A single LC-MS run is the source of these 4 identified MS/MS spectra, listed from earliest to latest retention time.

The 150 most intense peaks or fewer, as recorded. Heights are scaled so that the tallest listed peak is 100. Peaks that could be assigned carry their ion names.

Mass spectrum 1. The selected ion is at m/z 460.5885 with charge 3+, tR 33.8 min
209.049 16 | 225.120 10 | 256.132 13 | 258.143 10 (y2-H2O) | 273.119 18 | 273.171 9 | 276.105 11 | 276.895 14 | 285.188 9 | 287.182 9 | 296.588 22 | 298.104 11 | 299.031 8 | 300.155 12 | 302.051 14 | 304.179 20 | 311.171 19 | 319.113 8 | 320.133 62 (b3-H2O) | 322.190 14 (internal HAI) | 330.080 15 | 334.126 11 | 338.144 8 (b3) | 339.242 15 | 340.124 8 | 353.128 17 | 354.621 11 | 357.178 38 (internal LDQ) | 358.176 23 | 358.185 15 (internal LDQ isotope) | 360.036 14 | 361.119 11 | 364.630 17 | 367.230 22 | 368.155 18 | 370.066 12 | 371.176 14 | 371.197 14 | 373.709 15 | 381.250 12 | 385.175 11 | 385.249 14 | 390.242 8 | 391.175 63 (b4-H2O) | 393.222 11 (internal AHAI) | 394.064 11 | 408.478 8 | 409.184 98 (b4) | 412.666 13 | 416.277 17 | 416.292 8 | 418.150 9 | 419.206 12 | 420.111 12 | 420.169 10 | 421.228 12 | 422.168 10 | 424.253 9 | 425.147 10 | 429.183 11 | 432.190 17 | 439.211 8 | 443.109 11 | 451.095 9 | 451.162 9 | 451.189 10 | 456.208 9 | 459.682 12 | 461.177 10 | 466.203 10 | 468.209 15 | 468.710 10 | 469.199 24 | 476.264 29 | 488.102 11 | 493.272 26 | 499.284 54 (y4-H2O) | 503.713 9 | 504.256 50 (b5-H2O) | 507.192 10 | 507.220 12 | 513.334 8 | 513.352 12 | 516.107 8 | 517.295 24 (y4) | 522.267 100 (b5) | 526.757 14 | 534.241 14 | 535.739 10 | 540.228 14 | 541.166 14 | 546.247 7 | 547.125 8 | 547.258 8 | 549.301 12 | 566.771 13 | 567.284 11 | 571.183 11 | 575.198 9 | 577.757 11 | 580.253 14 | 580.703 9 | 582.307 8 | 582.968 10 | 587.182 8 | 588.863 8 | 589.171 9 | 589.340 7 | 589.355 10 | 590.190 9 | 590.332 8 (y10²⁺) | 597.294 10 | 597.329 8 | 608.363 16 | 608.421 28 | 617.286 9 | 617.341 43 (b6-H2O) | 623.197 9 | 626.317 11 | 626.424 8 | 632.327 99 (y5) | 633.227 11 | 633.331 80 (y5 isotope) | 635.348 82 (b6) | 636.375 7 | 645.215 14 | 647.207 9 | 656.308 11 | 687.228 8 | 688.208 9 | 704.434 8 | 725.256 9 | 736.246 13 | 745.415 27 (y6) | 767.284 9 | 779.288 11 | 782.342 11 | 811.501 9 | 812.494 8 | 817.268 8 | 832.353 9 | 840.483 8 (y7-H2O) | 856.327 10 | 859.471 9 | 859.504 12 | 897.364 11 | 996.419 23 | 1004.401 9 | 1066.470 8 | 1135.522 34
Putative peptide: EAHAILLDQIEK
Certainty: highly likely, 90%

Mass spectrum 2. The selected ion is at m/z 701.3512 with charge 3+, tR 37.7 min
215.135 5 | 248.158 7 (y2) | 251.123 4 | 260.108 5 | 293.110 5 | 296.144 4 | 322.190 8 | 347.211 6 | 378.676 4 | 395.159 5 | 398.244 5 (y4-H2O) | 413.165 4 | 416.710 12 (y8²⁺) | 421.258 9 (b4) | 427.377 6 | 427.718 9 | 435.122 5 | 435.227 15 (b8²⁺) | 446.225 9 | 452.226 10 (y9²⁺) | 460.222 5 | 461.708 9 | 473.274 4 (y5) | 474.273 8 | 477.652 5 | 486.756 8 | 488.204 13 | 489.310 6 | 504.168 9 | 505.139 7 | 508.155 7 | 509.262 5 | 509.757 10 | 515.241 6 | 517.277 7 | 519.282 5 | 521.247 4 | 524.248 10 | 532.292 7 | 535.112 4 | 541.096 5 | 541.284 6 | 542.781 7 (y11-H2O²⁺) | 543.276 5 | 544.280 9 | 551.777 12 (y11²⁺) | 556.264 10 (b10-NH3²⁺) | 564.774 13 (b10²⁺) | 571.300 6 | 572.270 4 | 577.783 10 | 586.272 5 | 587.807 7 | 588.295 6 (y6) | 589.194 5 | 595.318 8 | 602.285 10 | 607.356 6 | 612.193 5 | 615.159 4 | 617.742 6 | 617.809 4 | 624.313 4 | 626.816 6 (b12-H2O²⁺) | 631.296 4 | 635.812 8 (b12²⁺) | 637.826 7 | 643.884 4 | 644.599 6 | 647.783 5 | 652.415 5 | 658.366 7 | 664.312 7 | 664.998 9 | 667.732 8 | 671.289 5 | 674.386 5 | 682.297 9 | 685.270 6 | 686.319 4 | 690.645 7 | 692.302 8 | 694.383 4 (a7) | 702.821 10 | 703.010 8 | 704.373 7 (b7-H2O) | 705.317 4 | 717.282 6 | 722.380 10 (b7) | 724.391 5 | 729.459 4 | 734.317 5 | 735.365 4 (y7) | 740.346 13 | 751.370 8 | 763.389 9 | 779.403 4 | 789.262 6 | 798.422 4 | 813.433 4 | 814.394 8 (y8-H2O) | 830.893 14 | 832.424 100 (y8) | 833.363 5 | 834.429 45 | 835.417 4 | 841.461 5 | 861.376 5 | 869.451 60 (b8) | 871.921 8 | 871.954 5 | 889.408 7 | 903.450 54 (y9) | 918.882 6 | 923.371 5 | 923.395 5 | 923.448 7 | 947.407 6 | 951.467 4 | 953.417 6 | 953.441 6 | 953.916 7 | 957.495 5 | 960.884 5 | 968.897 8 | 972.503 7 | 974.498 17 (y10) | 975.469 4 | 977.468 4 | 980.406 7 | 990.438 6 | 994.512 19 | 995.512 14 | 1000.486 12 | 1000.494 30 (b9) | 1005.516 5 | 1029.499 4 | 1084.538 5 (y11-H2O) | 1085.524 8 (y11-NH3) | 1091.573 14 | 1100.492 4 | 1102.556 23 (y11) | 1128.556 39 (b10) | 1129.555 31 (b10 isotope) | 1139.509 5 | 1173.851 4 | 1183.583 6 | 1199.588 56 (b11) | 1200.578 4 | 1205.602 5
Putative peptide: VAIHDSVFMQAAPFDGAPTK
Certainty: highly likely, 90%

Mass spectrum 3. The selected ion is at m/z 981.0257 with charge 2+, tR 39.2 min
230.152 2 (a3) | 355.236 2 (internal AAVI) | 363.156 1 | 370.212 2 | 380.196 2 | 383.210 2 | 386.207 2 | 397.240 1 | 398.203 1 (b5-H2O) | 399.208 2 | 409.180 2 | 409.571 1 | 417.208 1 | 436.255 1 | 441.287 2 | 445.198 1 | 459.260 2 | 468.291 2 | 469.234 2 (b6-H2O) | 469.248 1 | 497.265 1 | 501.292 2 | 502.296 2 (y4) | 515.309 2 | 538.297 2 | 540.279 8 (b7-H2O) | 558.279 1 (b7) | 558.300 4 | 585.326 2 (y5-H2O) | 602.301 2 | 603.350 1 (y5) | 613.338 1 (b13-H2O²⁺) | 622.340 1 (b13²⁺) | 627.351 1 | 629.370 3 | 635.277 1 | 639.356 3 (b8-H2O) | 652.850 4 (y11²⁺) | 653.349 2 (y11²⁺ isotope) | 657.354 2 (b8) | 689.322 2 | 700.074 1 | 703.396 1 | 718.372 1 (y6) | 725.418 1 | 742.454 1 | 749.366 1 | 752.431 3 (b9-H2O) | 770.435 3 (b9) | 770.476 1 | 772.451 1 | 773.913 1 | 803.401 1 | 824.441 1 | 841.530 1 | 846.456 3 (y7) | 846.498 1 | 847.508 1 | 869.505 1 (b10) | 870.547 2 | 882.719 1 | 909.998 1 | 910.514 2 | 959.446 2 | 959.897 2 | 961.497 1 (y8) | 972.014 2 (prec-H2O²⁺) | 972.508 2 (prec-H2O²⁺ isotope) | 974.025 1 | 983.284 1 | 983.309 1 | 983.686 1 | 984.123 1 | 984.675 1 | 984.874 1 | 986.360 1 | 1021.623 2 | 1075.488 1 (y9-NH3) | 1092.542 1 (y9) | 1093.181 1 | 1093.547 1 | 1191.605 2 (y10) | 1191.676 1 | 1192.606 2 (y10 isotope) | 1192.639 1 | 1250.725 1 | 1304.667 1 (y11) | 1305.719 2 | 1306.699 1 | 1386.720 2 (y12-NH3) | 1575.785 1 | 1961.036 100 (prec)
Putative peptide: SGLGTAAVIVMDKDTDLVR
Certainty: highly likely, 90%

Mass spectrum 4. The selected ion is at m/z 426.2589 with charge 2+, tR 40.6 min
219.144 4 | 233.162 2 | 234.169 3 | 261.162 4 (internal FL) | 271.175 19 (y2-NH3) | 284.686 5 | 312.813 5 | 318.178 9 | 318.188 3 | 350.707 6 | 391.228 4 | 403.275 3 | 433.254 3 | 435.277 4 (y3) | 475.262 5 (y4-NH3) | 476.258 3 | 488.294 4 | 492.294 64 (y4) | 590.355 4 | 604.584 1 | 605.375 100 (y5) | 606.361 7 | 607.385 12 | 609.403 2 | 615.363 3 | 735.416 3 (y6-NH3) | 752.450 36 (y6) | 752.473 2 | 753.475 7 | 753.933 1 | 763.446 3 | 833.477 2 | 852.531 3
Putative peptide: VFLGFIR
Certainty: almost certain, 99%

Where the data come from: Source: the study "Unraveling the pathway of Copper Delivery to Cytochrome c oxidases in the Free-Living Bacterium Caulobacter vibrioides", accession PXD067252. Species: Caulobacter vibrioides NA1000. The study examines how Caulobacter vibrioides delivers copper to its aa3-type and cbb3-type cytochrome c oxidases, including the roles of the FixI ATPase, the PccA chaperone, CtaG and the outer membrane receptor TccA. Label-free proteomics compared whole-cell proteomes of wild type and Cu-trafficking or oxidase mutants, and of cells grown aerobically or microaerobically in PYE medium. Conditions of this sample: strain: NA1000; material: whole cells. The digestion used trypsin. Instrument: timsTOF Pro.